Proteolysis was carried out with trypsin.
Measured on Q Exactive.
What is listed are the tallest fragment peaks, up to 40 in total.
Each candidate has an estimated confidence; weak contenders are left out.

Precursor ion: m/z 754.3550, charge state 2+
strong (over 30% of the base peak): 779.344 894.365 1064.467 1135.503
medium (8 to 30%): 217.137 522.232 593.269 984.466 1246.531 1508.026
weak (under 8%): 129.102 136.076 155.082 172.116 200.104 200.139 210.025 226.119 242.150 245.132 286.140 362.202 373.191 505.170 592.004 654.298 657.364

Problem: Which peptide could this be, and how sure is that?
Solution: MLQAGLDWAC(+57.02)GTGK
Confidence in the match: 0.99

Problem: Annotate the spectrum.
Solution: 129.102: y1-H2O; 200.104: int QA; 217.137: a2; 242.150: int LQ; 245.132: b2; 286.140: int GLD; 362.202: y4; 373.191: b3; 522.232: y5; 593.269: y6; 779.344: y7; 894.365: y8; 1064.467: y10; 1135.503: y11; 1246.531: y12-NH3

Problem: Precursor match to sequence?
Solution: m/z (calc) = 754.3552; error = -0.3 ppm.

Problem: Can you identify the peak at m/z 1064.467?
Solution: The peak at m/z 1064.467 is the ion y10, which here means the last 10 residues (GLDWACGTGK), charge 1+.